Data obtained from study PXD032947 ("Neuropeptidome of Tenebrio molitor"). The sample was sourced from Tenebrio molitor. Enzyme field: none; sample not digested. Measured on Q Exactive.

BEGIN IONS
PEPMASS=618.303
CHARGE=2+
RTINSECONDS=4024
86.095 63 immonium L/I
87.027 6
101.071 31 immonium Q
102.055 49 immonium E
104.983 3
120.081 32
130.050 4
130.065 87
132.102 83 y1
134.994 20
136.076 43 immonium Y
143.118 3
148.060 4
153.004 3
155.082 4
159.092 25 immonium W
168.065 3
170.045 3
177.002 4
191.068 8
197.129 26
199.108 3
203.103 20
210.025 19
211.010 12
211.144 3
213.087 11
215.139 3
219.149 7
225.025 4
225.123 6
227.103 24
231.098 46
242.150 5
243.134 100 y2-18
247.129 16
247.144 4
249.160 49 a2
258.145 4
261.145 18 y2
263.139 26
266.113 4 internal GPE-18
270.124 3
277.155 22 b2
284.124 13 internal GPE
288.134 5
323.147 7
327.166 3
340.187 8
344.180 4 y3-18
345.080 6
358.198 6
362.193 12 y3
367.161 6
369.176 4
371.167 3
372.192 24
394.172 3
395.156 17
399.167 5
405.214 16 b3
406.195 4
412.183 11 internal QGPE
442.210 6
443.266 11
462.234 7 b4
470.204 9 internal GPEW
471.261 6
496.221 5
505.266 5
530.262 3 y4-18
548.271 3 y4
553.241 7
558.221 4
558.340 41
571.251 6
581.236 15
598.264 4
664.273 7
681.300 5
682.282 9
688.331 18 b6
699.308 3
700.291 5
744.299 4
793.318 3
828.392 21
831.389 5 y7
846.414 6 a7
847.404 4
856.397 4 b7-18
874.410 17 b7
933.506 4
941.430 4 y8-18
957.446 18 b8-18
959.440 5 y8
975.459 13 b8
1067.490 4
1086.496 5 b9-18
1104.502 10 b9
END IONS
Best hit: YLQGPEWTEL 99%
Calculated mass: 1234.5870 Da; Intensity explained: 49%; Bond coverage: 7 of 9; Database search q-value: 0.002; Measured neutral mass: 1234.591 Da